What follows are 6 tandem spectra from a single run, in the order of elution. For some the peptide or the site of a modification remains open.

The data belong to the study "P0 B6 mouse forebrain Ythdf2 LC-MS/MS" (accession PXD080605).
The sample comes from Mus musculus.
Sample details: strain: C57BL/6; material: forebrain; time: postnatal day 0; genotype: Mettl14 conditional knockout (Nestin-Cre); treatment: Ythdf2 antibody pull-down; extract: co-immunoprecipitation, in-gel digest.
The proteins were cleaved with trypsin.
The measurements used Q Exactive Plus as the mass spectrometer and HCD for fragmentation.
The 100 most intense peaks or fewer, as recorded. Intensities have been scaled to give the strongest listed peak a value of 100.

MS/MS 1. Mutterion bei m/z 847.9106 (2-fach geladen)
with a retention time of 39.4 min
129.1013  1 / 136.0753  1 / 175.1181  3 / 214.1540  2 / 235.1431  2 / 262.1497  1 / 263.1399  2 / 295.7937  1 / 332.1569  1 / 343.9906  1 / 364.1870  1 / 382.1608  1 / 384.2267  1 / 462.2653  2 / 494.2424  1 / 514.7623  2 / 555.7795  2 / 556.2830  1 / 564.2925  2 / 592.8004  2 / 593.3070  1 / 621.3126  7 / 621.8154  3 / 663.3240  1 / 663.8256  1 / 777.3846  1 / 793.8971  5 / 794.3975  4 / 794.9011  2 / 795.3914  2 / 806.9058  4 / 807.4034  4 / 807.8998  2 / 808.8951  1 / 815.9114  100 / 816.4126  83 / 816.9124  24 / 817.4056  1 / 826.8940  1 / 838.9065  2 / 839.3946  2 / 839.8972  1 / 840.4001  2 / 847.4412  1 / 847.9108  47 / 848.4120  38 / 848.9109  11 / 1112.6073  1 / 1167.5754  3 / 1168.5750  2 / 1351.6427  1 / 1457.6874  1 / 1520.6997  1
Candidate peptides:
1. VYTM[Oxidation]GPPREE[Carbamidomethyl]LSSR (long shot, 20%)
2. VYTM[Oxidation]GPPRE[Carbamidomethyl]ELSSR (long shot, 20%)
3. other (toss-up, 60%)
Ions assigned, assuming the first: 175.1181 [y1] | 262.1497 [y2] | 462.2653 [y4] | 777.3846 [y6] | 564.2925 [y9(2+)] | 592.8004 [y10(2+)] | 263.1399 [b2] | 364.1870 [b3] | 1520.6997 [b13] | 332.1569 [y3-NH3] | 555.7795 [y9-NH3(2+)] | 1167.5754 [y10-NH3] | 235.1431 [a2] | 815.9114 [parent-CH4SO(2+)] | 838.9065 [parent-H2O(2+)] | 839.3946 [parent-NH3(2+)] | 847.9108 [parent(2+)] | 136.0753 [imm. Y] | 556.2830 [y9-NH3(2+) iso1] | 593.3070 [y10(2+) iso1] | 816.4126 [parent-CH4SO(2+) iso1] | 816.9124 [parent-CH4SO(2+) iso2] | 839.8972 [parent-NH3(2+) iso1] | 840.4001 [parent-NH3(2+) iso2] | 848.4120 [parent(2+) iso1] | 848.9109 [parent(2+) iso2] | 1168.5750 [y10-NH3 iso1]

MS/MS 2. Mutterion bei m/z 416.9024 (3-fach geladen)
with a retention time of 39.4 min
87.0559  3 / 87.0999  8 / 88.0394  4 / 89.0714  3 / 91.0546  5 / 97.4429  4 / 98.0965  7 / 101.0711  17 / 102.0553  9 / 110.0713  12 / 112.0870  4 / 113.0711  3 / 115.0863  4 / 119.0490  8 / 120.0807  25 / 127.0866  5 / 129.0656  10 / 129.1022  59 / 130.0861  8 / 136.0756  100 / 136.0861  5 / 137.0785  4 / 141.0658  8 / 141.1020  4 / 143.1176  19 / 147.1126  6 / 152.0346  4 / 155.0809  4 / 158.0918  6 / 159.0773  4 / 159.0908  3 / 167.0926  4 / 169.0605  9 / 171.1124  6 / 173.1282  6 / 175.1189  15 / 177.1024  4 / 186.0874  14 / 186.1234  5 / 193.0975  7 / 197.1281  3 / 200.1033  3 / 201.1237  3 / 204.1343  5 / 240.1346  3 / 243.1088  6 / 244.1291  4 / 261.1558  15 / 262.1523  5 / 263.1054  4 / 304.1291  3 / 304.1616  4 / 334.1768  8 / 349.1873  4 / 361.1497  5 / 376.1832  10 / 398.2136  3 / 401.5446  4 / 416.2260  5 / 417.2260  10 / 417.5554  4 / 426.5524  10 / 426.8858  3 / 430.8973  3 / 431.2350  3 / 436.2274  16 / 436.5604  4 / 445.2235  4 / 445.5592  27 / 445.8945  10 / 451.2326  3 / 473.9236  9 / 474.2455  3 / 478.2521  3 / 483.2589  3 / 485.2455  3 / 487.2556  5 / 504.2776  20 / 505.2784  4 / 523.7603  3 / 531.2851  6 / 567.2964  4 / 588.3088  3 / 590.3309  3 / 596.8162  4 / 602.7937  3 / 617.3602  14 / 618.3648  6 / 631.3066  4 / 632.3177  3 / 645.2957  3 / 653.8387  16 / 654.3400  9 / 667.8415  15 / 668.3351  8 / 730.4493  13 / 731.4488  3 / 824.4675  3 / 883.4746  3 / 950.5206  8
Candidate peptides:
1. IGQGYLIKD[Carbamidomethyl]GK (likely, 70%)
2. other (long shot, 30%)
Ions assigned: 147.1126 [y1] | 204.1343 [y2] | 376.1832 [y3] | 504.2776 [y4] | 617.3602 [y5] | 730.4493 [y6] | 950.5206 [y8] | 171.1124 [b2] | 129.1022 [y1-H2O] | 130.0861 [y1-NH3] | 186.1234 [y2-H2O] | 487.2556 [y4-NH3] | 244.1291 [y4-NH3(2+)] | 531.2851 [y9-NH3(2+)] | 143.1176 [a2] | 243.1088 [internal GQG] | 334.1768 [internal GYL] | 101.0711 [imm. Q] | 136.0756 [imm. Y] | 137.0785 [imm. Y iso1] | 505.2784 [y4 iso1] | 618.3648 [y5 iso1] | 731.4488 [y6 iso1]

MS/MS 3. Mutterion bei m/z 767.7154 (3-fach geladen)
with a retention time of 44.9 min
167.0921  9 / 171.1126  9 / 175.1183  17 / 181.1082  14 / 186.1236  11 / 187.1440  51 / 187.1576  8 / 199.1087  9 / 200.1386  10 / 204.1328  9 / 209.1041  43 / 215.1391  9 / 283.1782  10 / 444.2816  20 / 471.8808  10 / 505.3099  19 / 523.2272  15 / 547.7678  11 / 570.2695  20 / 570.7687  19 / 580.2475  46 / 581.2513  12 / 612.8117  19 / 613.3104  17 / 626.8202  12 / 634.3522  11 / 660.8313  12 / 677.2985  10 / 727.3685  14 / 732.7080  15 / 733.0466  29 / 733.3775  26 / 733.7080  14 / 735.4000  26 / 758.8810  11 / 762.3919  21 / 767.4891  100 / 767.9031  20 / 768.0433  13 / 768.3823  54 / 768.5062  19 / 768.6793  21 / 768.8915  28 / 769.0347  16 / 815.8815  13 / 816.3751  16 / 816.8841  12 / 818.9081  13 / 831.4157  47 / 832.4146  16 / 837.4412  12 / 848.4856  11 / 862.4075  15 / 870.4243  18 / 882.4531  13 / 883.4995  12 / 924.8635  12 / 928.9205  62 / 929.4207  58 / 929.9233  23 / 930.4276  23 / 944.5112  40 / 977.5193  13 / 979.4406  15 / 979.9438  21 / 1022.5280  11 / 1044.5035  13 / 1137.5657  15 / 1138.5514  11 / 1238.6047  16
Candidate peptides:
1. TIKTPEDGGYTC[Carbamidomethyl]EITEKTTR selected as M+1 (very likely, 90%)
Ions assigned: 175.1183 [y1] | 505.3099 [y4] | 634.3522 [y5] | 735.4000 [y6] | 848.4856 [y7] | 977.5193 [y8] | 1137.5657 [y9] | 1238.6047 [y10] | 928.9205 [y16(2+)] | 979.4406 [y17(2+)] | 215.1391 [b2] | 444.2816 [b4] | 1044.5035 [b10-H2O] | 187.1440 [a2] | 929.4207 [y16(2+) iso1] | 929.9233 [y16(2+) iso2] | 930.4276 [y16(2+) iso3] | 979.9438 [y17(2+) iso1]

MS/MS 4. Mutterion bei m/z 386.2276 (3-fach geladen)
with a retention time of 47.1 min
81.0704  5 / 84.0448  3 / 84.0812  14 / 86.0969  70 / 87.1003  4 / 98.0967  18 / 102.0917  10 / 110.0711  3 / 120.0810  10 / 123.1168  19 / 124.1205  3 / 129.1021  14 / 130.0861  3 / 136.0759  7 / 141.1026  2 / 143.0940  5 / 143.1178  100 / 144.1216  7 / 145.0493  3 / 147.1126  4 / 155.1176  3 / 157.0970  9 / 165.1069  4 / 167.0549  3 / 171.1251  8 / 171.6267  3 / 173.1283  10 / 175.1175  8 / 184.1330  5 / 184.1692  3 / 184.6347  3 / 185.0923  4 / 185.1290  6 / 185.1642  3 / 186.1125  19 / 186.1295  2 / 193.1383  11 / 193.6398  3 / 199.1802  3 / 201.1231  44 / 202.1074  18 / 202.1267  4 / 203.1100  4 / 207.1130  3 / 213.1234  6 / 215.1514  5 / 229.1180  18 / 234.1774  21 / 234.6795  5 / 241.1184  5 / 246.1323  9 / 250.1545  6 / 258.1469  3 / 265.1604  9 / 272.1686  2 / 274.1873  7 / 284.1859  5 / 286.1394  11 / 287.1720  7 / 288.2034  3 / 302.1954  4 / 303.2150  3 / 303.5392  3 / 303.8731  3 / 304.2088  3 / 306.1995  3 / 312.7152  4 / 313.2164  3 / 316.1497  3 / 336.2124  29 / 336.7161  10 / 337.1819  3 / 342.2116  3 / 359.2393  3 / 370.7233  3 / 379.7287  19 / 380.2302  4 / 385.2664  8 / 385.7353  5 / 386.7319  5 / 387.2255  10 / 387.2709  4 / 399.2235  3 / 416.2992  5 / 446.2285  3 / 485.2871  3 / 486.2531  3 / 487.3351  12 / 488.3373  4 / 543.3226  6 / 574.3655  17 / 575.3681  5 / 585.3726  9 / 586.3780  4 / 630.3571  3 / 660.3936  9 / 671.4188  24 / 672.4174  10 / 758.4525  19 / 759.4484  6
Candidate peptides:
1. [Carbamidomethyl]-IDISPSALRK (very likely, 85%)
2. other (long shot, 15%)
Ions assigned: 147.1126 [y1] | 303.2150 [y2] | 416.2992 [y3] | 487.3351 [y4] | 574.3655 [y5] | 671.4188 [y6] | 336.2124 [y6(2+)] | 758.4525 [y7] | 379.7287 [y7(2+)] | 286.1394 [b2] | 399.2235 [b3] | 486.2531 [b4] | 129.1021 [y1-H2O] | 130.0861 [y1-NH3] | 370.7233 [y7-H2O(2+)] | 143.1178 [a1] | 258.1469 [a2] | 157.0970 [internal SP-CO] | 173.1283 [internal IS-CO] | 185.0923 [internal SP] | 185.1290 [internal AL] | 201.1231 [internal IS] | 229.1180 [internal DI] | 316.1497 [internal DIS] | 84.0812 [imm. K-NH3] | 86.0969 [imm. L/I] | 87.1003 [imm. L/I iso1] | 144.1216 [a1 iso1] | 202.1267 [internal IS iso1] | 336.7161 [y6(2+) iso1] | 380.2302 [y7(2+) iso1] | 488.3373 [y4 iso1] | 575.3681 [y5 iso1] | 672.4174 [y6 iso1]

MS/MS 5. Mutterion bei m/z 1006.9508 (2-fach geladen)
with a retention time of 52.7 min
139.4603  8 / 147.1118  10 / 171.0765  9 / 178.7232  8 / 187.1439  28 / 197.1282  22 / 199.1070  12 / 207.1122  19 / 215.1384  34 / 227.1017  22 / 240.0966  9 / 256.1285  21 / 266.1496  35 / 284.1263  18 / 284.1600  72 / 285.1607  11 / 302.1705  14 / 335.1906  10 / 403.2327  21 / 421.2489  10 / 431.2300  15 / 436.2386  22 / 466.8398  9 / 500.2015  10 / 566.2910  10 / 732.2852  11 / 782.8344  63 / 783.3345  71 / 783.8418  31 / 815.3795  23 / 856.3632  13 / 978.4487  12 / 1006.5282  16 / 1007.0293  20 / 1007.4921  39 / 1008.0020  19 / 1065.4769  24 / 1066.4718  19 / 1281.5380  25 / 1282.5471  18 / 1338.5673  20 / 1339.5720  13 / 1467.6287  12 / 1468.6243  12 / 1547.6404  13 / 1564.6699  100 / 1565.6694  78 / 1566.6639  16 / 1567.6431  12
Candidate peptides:
1. ITSFPESE[Carbamidomethyl]SYSYETSTK (toss-up, 50%)
2. ITSFPE[Carbamidomethyl]SESYSYETSTK (long shot, 25%)
3. other (long shot, 25%)
Ions assigned, assuming the first: 147.1118 [y1] | 335.1906 [y3] | 436.2386 [y4] | 815.3795 [y7] | 978.4487 [y8] | 1065.4769 [y9] | 1338.5673 [y11] | 1467.6287 [y12] | 1564.6699 [y13] | 782.8344 [y13(2+)] | 856.3632 [y14(2+)] | 215.1384 [b2] | 302.1705 [b3] | 1547.6404 [y13-NH3] | 197.1282 [b2-H2O] | 284.1600 [b3-H2O] | 431.2300 [b4-H2O] | 187.1439 [a2] | 199.1070 [internal PE-CO] | 227.1017 [internal PE] | 500.2015 [internal PESE[Carbamidomethyl]] | 285.1607 [b3-H2O iso1] | 783.3345 [y13(2+) iso1] | 783.8418 [y13(2+) iso2] | 1066.4718 [y9 iso1] | 1339.5720 [y11 iso1] | 1468.6243 [y12 iso1] | 1565.6694 [y13 iso1] | 1566.6639 [y13 iso2]

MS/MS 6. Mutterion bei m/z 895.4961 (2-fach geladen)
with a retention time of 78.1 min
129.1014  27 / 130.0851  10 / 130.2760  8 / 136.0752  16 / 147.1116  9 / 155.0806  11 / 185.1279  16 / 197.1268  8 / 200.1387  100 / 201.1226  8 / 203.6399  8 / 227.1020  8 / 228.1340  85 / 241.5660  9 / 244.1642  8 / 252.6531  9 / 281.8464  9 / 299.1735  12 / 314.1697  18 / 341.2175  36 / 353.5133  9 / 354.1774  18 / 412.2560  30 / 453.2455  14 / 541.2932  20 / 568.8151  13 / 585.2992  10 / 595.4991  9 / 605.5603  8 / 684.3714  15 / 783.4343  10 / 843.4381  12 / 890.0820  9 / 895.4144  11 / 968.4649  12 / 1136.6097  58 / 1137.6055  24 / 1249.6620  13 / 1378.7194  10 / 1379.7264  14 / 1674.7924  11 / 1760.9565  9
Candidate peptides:
1. [Carbamidomethyl]-AVLAELPQQVVQYFK (likely, 75%)
2. other (long shot, 25%)
Ions assigned: 147.1116 [y1] | 585.2992 [y4] | 684.3714 [y5] | 783.4343 [y6] | 1136.6097 [y9] | 568.8151 [y9(2+)] | 1378.7194 [y11] | 228.1340 [b2] | 341.2175 [b3] | 412.2560 [b4] | 541.2932 [b5] | 129.1014 [y1-H2O] | 130.0851 [y1-NH3] | 200.1387 [a2] | 185.1279 [internal LA] | 314.1697 [internal LAE] | 354.1774 [internal PQQ] | 453.2455 [internal PQQV] | 136.0752 [imm. Y] | 1137.6055 [y9 iso1] | 1379.7264 [y11 iso1]